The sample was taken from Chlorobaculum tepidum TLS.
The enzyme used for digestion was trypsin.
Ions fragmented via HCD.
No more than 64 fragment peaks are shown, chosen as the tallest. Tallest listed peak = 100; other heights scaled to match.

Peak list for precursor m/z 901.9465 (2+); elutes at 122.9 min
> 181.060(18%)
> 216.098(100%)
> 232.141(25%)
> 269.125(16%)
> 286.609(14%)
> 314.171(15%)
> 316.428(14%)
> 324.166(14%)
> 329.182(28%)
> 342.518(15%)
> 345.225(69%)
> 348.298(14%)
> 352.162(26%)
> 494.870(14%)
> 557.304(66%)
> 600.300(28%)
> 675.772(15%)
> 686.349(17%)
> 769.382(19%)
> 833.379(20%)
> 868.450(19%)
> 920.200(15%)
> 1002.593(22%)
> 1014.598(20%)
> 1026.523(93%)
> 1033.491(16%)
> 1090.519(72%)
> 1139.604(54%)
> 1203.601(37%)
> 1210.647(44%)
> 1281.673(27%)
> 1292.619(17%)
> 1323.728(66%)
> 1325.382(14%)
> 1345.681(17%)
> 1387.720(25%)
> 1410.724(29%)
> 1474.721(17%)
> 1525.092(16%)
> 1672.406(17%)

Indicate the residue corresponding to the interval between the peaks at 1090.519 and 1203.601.
Measured gap 113.082 versus residue mass 113.084: a match to leucine or isoleucine (L/I).

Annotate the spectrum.
mz,ion
232.141,y2
345.225,y3
557.304,y5
686.349,y6
833.379,y7
1033.491,y9
1090.519,y10
1203.601,y11
1345.681,y13
1474.721,y14
216.098,b2
329.182,b3
600.300,b6
769.382,y7-CH4SO
868.450,y8-CH4SO
1026.523,y10-CH4SO
1139.604,y11-CH4SO
1210.647,y12-CH4SO
1281.673,y13-CH4SO
1410.724,y14-CH4SO
314.171,internal IEA

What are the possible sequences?
SQIEAALGTVM[+15.9949]EPDLGR
Posterior probability: 0.90

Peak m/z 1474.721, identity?
m/z 1474.721 is identified as y14, representing the last 14 residues (EAALGTVMEPDLGR), charge 1+.